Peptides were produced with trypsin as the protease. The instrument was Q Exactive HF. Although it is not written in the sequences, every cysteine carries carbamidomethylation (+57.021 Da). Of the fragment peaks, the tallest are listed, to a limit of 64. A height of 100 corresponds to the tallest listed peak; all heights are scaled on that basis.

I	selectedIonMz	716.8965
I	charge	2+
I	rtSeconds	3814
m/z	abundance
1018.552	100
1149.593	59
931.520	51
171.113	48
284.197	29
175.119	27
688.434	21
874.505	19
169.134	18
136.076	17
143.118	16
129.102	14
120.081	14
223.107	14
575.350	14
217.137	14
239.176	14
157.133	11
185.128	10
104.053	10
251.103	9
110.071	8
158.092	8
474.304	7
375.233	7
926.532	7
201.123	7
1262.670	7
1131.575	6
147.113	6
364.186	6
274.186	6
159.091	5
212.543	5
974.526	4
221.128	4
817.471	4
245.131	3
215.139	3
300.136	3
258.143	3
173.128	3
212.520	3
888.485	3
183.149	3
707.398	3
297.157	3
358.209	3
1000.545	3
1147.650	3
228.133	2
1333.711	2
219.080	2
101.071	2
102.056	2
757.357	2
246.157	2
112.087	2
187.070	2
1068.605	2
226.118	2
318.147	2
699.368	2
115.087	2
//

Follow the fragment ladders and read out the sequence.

The neutral mass calculated from the precursor m/z 716.8965 and charge 2+ is 1431.778 Da.

Reading the y ions from the C-terminus, with water plus a proton (19.018) as the start:
y1 175.119: +156.101 = R
y2 274.186: +99.067 = V
y3 375.233: +101.047 = T
y4 474.304: +99.071 = V
y5 575.350: +101.046 = T
y6 688.434: +113.084 = L/I
y7 817.471: +129.037 = E
y8 874.505: +57.034 = G
y9 931.520: +57.015 = G
y10 1018.552: +87.032 = S
y11 1149.593: +131.041 = M
y12 1262.670: +113.077 = L/I
y13 1333.711: +71.041 = A
MH+ exceeds the last y ion by 99.07, corresponding to V

The b series goes from the N-terminus, and its starting value is a proton (1.007):
b2 171.113: +170.106 = a gap, perhaps A + V, or G + L/I
b3 284.197: +113.084 = L/I

Spectrum assigned to VAIMSGGELTVTVR (calc. 1431.776 Da). The mass differences alone cannot distinguish L from I.

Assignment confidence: 99%
Interpreted peaks: 1018.55 = y10, 1149.59 = y11, 931.52 = y9, 171.11 = b2, 284.20 = b3, 175.12 = y1, 688.43 = y6, 874.51 = y8, 143.12 = a2, 575.35 = y5, 217.14 = int. IM-28, 157.13 = int. AI-28, 185.13 = int. AI, 104.05 = imm. M, 158.09 = y1-17, 474.30 = y4, 375.23 = y3, 201.12 = int. TV, 1262.67 = y12, 1131.58 = y11-18, 274.19 = y2, 817.47 = y7, 245.13 = int. IM, 215.14 = int. LT, 173.13 = int. TV-28, 358.21 = y3-17, 1000.55 = y10-18, 1333.71 = y13, 219.08 = int. MS, 102.06 = imm. E, 112.09 = imm. R-17, 187.07 = int. GE